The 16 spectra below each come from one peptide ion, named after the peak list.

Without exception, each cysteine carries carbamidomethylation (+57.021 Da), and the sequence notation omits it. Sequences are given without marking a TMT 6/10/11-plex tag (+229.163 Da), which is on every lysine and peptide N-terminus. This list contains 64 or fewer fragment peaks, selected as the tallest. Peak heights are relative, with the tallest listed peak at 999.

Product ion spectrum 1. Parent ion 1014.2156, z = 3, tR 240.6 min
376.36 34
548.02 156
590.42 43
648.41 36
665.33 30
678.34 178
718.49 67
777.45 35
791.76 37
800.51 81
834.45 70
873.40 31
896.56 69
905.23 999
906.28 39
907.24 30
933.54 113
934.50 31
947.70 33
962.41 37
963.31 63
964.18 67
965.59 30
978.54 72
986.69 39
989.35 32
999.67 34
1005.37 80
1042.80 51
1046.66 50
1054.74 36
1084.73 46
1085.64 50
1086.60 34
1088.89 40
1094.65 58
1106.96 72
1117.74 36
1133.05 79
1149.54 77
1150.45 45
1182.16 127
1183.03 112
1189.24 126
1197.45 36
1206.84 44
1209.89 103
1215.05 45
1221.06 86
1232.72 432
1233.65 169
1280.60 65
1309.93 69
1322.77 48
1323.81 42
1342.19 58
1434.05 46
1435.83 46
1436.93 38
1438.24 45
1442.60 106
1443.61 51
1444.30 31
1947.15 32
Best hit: EGFDVGVIADPLYILDNKAETFR [firm]
Backbone bonds with an ion: 14 of 22
Peak labels:
mz,ion
548.02,y7²⁺
665.33,b11²⁺
678.34,b4
718.49,y10²⁺
777.45,b5
834.45,b6
905.23,y13²⁺
933.54,b7
934.50,b7 isotope
1046.66,b8
1054.74,y16²⁺
1094.65,y7
1117.74,b9
1182.16,y19²⁺
1209.89,b18²⁺
1232.72,b10
1233.65,b10 isotope
1309.93,b20²⁺
1322.77,y9
1323.81,y9 isotope
1434.05,b22²⁺
1435.83,y10
1436.93,y10 isotope
1947.15,b16

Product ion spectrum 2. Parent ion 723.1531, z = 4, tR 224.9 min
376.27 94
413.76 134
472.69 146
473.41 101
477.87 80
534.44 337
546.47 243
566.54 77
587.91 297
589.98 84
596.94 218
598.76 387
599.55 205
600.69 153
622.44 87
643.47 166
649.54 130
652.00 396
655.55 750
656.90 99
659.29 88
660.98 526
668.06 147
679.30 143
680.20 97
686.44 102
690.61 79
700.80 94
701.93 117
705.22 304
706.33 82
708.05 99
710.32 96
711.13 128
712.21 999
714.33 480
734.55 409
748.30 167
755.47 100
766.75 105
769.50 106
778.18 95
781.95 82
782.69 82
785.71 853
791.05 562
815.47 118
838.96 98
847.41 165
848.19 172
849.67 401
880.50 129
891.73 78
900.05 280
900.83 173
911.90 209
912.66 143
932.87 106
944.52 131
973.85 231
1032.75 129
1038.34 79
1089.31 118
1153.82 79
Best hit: HLTYAEFTQFLLEIQLEHAK [firm]
Backbone bonds with an ion: 14 of 19
Peak labels:
mz,ion
376.27,y1
413.76,y5²⁺
477.87,y6²⁺
534.44,y7²⁺
546.47,b7²⁺
596.94,b8²⁺
598.76,y8²⁺
655.55,y9²⁺
660.98,b9²⁺
712.21,y10²⁺
734.55,b10²⁺
785.71,y11²⁺
791.05,b11²⁺
815.47,b5
847.41,b12²⁺
849.67,y12²⁺
900.05,y13²⁺
911.90,b13²⁺
944.52,b6
973.85,y14²⁺
1032.75,b15²⁺
1038.34,y15²⁺
1089.31,b16²⁺
1153.82,b17²⁺

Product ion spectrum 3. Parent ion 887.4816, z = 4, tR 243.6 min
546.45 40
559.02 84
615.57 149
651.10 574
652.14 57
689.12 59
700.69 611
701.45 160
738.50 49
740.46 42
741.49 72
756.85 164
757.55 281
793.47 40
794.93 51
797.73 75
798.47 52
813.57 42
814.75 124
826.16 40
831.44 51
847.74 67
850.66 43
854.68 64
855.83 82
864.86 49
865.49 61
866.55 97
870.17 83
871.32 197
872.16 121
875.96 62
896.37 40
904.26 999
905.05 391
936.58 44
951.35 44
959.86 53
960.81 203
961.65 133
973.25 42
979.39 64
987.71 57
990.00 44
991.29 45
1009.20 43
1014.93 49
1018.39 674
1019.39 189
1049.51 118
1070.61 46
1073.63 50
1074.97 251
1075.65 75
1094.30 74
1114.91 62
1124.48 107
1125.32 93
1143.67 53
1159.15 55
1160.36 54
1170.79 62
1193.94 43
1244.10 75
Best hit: MVEEIGVELAVLDLPDLPEDELAHSVQK [good]
Backbone bonds with an ion: 9 of 27
Peak labels:
mz,ion
559.02,b8²⁺
615.57,b9²⁺
651.10,b10²⁺
700.69,b11²⁺
831.44,b5
855.83,y13²⁺
871.32,b14²⁺
904.26,y14²⁺
960.81,y15²⁺
1018.39,y16²⁺
1074.97,y17²⁺
1124.48,y18²⁺

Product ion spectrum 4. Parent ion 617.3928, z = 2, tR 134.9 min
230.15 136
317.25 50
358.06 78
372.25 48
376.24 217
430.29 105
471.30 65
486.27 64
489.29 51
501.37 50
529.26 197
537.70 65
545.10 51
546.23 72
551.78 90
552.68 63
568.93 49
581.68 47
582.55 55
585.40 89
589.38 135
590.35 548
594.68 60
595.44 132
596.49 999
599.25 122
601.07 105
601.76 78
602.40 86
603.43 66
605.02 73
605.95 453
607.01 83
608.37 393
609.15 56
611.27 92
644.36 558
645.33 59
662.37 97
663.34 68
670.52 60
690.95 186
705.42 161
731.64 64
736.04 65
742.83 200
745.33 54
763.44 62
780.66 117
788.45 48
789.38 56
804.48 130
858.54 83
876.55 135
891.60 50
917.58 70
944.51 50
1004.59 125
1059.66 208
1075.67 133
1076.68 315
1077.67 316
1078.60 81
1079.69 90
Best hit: SLVDTLK [firm]
Backbone bonds with an ion: 6 of 6
Peak labels:
mz,ion
317.25,b1
376.24,y1
430.29,b2
471.30,y2-H2O
489.29,y2
501.37,a3
529.26,b3
590.35,y3
608.37,precursor-H2O²⁺
644.36,b4
645.33,b4 isotope
705.42,y4
745.33,b5
804.48,y5
858.54,b6
917.58,y6

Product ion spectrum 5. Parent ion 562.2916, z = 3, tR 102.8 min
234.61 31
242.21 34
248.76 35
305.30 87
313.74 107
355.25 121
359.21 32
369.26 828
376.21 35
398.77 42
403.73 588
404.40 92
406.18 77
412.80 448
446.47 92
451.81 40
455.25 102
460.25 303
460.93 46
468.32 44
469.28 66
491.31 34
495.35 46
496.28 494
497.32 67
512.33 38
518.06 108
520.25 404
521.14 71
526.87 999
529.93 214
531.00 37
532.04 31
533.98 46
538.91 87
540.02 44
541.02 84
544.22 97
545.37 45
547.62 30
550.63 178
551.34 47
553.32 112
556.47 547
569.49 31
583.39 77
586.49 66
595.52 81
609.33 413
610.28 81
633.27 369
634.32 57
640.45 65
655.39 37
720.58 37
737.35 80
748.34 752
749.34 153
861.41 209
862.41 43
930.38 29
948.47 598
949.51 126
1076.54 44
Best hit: EHLQSLDINCAR [firm]
Backbone bonds with an ion: 9 of 11
Peak labels:
mz,ion
248.76,b2²⁺
305.30,b3²⁺
359.21,b1
369.26,b4²⁺
406.18,y3
412.80,b5²⁺
460.25,b6-H2O²⁺
468.32,a2
469.28,b6²⁺
496.28,b2
497.32,b2 isotope
518.06,b7-H2O²⁺
520.25,y4
521.14,y4 isotope
526.87,b7²⁺
529.93,y9-H2O²⁺
538.91,y9²⁺
556.47,precursor-H2O³⁺
583.39,b8²⁺
595.52,y10²⁺
609.33,b3
610.28,b3 isotope
633.27,y5
634.32,y5 isotope
640.45,b9²⁺
737.35,b4
748.34,y6
749.34,y6 isotope
861.41,y7
862.41,y7 isotope
948.47,y8
949.51,y8 isotope
1076.54,y9

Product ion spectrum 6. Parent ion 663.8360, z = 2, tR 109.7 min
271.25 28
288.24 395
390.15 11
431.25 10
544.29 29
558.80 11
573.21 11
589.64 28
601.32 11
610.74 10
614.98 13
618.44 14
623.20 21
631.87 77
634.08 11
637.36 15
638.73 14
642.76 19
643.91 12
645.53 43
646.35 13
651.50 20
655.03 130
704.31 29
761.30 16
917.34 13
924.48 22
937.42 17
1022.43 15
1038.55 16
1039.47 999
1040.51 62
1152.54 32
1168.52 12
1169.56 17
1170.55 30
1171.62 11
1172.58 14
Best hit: CNSLGYDIR [firm]
Backbone bonds with an ion: 4 of 8
Peak labels:
mz,ion
271.25,y2-NH3
288.24,y2
623.20,y5
655.03,precursor-H2O²⁺
704.31,b4
924.48,b6
1039.47,b7
1040.51,b7 isotope
1152.54,b8

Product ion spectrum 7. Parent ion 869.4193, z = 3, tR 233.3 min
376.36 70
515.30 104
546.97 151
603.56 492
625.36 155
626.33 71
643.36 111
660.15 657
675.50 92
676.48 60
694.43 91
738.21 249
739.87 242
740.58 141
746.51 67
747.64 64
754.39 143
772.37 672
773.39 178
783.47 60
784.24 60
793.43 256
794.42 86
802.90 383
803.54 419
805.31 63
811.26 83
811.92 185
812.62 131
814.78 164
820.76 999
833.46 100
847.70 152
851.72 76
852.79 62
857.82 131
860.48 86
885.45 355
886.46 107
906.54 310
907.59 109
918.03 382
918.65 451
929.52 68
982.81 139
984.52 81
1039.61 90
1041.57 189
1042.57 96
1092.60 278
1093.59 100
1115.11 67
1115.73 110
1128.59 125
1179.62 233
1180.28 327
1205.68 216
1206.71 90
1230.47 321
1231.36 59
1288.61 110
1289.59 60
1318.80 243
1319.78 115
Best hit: YDEGVIGELLCSGVIEQHETE [firm]
Backbone bonds with an ion: 16 of 20
Peak labels:
mz,ion
515.30,y4
546.97,b8²⁺
603.56,b9²⁺
625.36,y5-H2O
643.36,y5
660.15,b10²⁺
694.43,b4
739.87,b11²⁺
754.39,y6-H2O
772.37,y6
773.39,y6 isotope
783.47,b12²⁺
793.43,b5
794.42,b5 isotope
802.90,b13-H2O²⁺
811.92,b13²⁺
885.45,y7
886.46,y7 isotope
906.54,b6
918.03,b15²⁺
982.81,b16²⁺
984.52,y8
1041.57,y9
1042.57,y9 isotope
1092.60,b8
1093.59,b8 isotope
1115.11,b18²⁺
1128.59,y10
1179.62,b19²⁺
1205.68,b9
1206.71,b9 isotope
1230.47,b20²⁺
1288.61,y11
1289.59,y11 isotope
1318.80,b10
1319.78,b10 isotope

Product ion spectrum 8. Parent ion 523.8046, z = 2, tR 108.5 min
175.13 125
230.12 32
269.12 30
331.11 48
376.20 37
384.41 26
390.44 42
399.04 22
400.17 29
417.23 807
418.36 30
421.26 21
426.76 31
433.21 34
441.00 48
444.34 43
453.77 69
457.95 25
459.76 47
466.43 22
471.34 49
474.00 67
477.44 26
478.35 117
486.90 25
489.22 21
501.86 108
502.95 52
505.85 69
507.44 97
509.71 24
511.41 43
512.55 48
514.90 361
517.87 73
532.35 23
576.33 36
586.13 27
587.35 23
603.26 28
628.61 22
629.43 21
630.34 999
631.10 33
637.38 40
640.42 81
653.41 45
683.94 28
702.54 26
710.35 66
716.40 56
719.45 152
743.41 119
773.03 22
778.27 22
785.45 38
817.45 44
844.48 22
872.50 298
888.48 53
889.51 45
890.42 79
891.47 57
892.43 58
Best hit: TLADIER [firm]
Backbone bonds with an ion: 6 of 6
Peak labels:
mz,ion
175.13,y1
331.11,b1
400.17,y3-NH3
417.23,y3
418.36,y3 isotope
444.34,b2
514.90,precursor-H2O²⁺
532.35,y4
603.26,y5
630.34,b4
716.40,y6
743.41,b5
844.48,a6
872.50,b6

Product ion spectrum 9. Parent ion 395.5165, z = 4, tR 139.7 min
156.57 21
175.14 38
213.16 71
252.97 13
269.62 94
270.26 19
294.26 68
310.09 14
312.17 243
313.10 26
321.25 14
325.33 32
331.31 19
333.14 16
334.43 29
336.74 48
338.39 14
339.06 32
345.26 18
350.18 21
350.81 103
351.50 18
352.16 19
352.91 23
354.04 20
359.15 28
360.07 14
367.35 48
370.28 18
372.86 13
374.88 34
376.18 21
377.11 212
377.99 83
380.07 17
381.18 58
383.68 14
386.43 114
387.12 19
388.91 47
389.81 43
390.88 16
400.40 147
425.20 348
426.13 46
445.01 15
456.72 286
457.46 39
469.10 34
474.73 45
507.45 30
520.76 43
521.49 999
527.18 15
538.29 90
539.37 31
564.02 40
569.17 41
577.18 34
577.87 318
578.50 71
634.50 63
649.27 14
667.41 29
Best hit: KLVLEILHR [firm]
Backbone bonds with an ion: 7 of 8
Peak labels:
mz,ion
175.14,y1
269.62,y4²⁺
312.17,y2
350.81,b2²⁺
400.40,b3²⁺
425.20,y3
426.13,y3 isotope
456.72,b4²⁺
521.49,b5²⁺
538.29,y4
539.37,y4 isotope
577.87,b6²⁺
634.50,b7²⁺
667.41,y5

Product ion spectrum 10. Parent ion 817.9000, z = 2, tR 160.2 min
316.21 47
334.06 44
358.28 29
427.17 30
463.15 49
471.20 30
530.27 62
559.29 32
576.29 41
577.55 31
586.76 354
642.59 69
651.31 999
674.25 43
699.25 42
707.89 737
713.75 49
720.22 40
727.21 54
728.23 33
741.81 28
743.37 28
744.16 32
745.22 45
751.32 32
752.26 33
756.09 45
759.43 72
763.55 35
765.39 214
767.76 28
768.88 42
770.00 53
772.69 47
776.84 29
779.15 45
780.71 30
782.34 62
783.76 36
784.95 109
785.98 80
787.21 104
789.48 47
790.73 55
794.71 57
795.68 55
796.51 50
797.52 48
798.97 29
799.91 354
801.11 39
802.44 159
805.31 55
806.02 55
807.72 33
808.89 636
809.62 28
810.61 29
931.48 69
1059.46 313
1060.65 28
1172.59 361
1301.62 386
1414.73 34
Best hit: LSEDQEQLELDS [firm]
Backbone bonds with an ion: 8 of 11
Peak labels:
mz,ion
316.21,y3-H2O
334.06,y3
463.15,y4
559.29,b3
576.29,y5
674.25,b4
802.44,b5
808.89,precursor-H2O²⁺
931.48,b6
1059.46,b7
1060.65,b7 isotope
1172.59,b8
1301.62,b9
1414.73,b10

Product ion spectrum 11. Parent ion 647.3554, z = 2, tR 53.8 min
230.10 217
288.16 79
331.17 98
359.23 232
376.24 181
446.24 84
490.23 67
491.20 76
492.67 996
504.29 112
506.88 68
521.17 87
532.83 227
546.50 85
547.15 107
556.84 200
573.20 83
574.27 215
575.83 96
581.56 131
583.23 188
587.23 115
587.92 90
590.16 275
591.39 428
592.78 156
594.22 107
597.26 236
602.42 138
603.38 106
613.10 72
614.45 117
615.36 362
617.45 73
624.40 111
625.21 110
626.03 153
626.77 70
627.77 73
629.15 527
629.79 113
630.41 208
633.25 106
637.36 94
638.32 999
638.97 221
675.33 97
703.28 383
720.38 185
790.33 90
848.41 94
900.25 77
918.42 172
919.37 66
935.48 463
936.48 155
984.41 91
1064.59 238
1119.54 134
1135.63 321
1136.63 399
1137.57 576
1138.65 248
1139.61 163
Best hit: ESQESQK [firm]
Backbone bonds with an ion: 6 of 6
Peak labels:
mz,ion
331.17,a1
359.23,b1
376.24,y1
446.24,b2
504.29,y2
574.27,b3
591.39,y3
638.32,precursor-H2O²⁺
675.33,a4
703.28,b4
720.38,y4
790.33,b5
848.41,y5
918.42,b6
919.37,b6 isotope
935.48,y6
936.48,y6 isotope

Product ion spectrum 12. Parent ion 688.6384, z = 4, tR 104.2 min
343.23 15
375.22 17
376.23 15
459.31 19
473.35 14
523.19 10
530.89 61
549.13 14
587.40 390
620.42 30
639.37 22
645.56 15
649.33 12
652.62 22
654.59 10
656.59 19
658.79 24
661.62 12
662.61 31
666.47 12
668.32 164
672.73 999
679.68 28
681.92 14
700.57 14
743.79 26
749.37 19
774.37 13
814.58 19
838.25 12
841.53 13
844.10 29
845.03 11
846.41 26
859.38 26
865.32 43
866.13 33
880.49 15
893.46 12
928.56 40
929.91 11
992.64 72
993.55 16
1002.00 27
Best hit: KGTAEDGGKLDVGSPEM[Oxidation]K [firm]
Backbone bonds with an ion: 4 of 17
Peak labels:
mz,ion
530.89,b6²⁺
587.40,b1
668.32,b14³⁺
846.41,y12²⁺
928.56,b5-NH3
992.64,y7
993.55,y7 isotope
1002.00,b14²⁺

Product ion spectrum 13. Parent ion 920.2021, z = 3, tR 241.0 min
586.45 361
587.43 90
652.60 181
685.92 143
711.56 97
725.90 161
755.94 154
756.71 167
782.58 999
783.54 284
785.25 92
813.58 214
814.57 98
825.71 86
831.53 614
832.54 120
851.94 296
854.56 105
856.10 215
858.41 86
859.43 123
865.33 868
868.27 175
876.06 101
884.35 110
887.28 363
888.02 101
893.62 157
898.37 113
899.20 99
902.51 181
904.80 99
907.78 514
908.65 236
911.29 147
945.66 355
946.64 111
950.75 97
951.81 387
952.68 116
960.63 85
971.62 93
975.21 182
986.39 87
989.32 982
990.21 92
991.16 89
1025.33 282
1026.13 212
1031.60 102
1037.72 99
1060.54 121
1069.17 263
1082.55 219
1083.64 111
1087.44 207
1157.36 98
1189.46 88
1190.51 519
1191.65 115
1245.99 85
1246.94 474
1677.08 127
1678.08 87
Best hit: NLQLDYVDLFLIHYPVPIK [good]
Backbone bonds with an ion: 8 of 18
Peak labels:
mz,ion
586.45,y3
587.43,y3 isotope
652.60,b9²⁺
725.90,b10²⁺ or y16³⁺
782.58,y5
783.54,y5 isotope
785.25,y11²⁺
813.58,b5
814.57,b5 isotope
907.78,b13²⁺
945.66,y6
946.64,y6 isotope
989.32,b14²⁺
1037.72,b15²⁺
1082.55,y7
1083.64,y7 isotope
1087.44,b16²⁺ or y16²⁺
1190.51,b8
1191.65,b8 isotope
1677.08,b12
1678.08,b12 isotope

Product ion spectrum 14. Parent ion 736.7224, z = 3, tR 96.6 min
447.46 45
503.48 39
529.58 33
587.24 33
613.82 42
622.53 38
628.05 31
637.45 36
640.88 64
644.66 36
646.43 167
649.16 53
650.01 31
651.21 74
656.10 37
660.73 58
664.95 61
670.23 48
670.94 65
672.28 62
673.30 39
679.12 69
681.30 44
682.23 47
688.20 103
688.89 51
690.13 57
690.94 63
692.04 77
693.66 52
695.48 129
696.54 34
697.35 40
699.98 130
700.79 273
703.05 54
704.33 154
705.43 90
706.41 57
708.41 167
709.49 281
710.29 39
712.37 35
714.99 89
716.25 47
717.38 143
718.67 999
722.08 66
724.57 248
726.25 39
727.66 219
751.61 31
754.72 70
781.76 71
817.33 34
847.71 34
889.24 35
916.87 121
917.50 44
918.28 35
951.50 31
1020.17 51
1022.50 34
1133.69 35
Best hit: TVEGSGGASTSQGVDAQAK [good]
Backbone bonds with an ion: 5 of 18
Peak labels:
mz,ion
447.46,y2
646.43,y4
724.57,b14²⁺
916.87,b18²⁺
917.50,y7

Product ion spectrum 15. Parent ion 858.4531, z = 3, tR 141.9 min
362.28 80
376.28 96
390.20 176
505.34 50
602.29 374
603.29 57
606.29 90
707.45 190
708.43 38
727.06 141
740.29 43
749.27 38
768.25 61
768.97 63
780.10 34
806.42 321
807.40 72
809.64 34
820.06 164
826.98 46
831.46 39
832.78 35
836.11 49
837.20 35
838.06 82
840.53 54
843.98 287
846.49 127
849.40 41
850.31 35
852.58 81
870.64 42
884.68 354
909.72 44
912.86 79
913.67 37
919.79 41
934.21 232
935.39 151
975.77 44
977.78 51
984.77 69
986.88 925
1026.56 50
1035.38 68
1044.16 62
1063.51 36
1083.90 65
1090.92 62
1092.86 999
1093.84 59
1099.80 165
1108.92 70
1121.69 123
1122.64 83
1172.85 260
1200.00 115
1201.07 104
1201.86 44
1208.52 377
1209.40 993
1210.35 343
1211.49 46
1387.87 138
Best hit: CPDFSTTGKWEVTTEK [firm]
Backbone bonds with an ion: 11 of 15
Peak labels:
mz,ion
362.28,a1
376.28,y1
390.20,b1
505.34,y2
602.29,b3
603.29,b3 isotope
606.29,y3
707.45,y4
708.43,y4 isotope
727.06,b9²⁺
749.27,b4
806.42,y5
807.40,y5 isotope
820.06,b10²⁺
852.58,precursor-H2O³⁺
884.68,b11²⁺
934.21,b12²⁺
986.88,y13²⁺
1044.16,y14²⁺
1092.86,y15²⁺
1099.80,b15²⁺
1121.69,y7
1122.64,y7 isotope

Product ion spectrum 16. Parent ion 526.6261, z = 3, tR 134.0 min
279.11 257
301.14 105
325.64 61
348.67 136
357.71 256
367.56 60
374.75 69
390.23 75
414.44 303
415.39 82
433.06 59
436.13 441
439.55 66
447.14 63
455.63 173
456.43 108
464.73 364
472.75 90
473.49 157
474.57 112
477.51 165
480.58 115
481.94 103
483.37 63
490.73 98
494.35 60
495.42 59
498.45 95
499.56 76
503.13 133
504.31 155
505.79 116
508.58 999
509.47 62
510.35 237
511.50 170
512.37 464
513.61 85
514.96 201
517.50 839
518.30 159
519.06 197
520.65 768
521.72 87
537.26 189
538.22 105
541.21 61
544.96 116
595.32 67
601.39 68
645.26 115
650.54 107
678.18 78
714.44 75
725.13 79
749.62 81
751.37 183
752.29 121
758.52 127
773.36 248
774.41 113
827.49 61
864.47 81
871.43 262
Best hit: HFSLLTIM[Oxidation]TNR [firm]
Backbone bonds with an ion: 6 of 10
Peak labels:
mz,ion
301.14,b3²⁺
325.64,y5²⁺
357.71,b4²⁺
390.23,y3
414.44,b5²⁺
433.06,y7²⁺
464.73,b6²⁺
512.37,b7-H2O²⁺
520.65,precursor-H2O³⁺
537.26,y4
601.39,b3
714.44,b4
751.37,y6
827.49,b5
864.47,y7

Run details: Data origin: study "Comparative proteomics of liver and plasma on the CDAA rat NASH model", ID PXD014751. The sample material stems from Rattus norvegicus. Proteolytic enzyme: trypsin. Peptides were fragmented with CID and the spectra were recorded on Orbitrap Fusion Lumos. Expect fragment mass errors of up to 0.5 m/z.